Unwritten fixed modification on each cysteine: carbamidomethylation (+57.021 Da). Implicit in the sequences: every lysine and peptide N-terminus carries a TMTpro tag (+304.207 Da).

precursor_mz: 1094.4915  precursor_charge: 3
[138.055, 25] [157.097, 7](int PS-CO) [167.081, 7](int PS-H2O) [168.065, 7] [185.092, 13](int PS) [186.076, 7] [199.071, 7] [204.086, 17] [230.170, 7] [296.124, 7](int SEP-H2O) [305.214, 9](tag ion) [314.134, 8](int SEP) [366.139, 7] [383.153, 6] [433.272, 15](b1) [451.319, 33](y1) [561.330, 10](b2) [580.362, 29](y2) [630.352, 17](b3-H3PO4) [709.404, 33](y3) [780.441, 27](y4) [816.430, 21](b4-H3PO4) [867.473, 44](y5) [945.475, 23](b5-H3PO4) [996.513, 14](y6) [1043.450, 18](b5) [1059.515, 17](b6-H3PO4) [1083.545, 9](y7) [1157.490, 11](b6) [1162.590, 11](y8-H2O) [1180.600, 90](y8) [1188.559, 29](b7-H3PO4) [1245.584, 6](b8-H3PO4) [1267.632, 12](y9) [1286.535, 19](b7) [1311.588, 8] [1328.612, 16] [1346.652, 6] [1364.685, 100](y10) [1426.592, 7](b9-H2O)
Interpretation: QQS[+79.9663]WENEGTAEGSEPSPSESAEEK
Certainty: 99%
PTMs: phosphorylation on S3
Elemental formula: C121[13C]14H208N31[15N]4O57P
Calculated mass: 3280.4542 Da
Share of listed intensity explained: 85%
Protein match: Lymphocyte-specific protein 1 (Lsp1, A0A8I5ZYW3)
Location: 225-248
Measured neutral mass: 3280.453 Da
Stretches of unproven order: S3-E5, G8-E14

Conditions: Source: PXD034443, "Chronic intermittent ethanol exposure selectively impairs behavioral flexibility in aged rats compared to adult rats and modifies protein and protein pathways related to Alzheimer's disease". The origin of the sample is Rattus norvegicus. Experimental condition: material: hippocampus; time: aged (70 weeks old at start); extract: phosphopeptide enrichment; tmt mix: ethanol gavage and water gavage rats; fraction: 11. Proteins were cut into peptides with trypsin. Recorded on Q Exactive HF.